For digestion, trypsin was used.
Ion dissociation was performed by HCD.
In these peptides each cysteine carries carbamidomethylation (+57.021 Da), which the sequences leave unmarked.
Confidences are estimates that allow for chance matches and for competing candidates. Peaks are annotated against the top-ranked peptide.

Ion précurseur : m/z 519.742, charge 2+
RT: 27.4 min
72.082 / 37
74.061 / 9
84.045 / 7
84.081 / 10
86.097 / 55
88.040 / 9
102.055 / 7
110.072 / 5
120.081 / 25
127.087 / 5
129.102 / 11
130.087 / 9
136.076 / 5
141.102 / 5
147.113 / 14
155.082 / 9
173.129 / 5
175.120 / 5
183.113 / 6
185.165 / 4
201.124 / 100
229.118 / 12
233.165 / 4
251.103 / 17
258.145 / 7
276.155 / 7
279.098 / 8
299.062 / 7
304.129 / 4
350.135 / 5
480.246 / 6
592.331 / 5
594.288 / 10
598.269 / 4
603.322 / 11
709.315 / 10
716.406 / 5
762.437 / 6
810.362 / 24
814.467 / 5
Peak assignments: imm(T) = 74.061, imm(E-H2O) = 84.045, imm(K-NH3) = 84.081, imm(L/I) = 86.097, a1+ = 88.040, imm(E) = 102.055, imm(F) = 120.081, y1-H2O+ = 129.102, y1-NH3+ = 130.087, y1+ = 147.113, a2+ = 201.124, b2+ = 229.118, y2-H2O+ = 258.145, y2+ = 276.155, y4+ = 480.246, y5+ = 594.288, y6+ = 709.315, y7+ = 810.362
Matches:
1. DLTDNGFEK (99%)
Mods: none | Theoretical neutral mass: 1037.4666 Da | Matched intensity: 67% | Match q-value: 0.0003 | Observed mass: 1037.469 Da